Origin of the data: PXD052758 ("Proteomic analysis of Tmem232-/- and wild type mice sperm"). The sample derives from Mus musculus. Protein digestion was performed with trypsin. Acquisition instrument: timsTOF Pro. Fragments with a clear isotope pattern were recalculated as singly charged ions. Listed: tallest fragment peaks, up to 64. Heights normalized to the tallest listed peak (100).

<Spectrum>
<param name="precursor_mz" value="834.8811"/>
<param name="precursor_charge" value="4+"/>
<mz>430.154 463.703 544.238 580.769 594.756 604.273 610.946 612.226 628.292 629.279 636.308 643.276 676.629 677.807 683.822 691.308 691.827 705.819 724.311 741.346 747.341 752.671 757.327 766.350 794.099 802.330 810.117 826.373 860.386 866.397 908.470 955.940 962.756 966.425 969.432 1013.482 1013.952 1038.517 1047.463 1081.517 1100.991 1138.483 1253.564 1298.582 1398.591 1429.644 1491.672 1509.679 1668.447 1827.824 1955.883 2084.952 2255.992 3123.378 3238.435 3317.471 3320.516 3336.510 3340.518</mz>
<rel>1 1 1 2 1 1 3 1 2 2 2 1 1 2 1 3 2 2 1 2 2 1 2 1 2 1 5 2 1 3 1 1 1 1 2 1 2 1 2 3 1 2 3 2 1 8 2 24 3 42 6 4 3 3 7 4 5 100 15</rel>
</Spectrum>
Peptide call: VPQESKDPAEGN[+0.9840]GAQPEATPGDGDKPEETQEK, 0.85; else something else, 0.15
Mods: deamidation on N12 | Formula: C137H214N38O59 | Calculated monoisotopic mass: 3335.4913 Da | Intensity explained: 69% | From protein: Neutral alpha-glucosidase AB (Ganab, Q8BHN3) | Residues: 186-217 | Protein's organism: Mus musculus | Order not fixed by the main ion series: Q3-E10, G11-N12, G13-A14, P16-T19, P20-D22, G23-K25, P26-K32
Fragment assignments:
3336.51 p
1827.82 y17
1509.68 b15
1429.64 y13
1955.88 y18
810.12 y31^4
1081.52 b10
2255.99 y22
1253.56 b12
691.31 b14^2
580.77 y10^2
1491.67 b15-18
826.37 b25^3
629.28 y11-18^2
969.43 y18-18^2
1047.46 y30^3
752.67 y22^3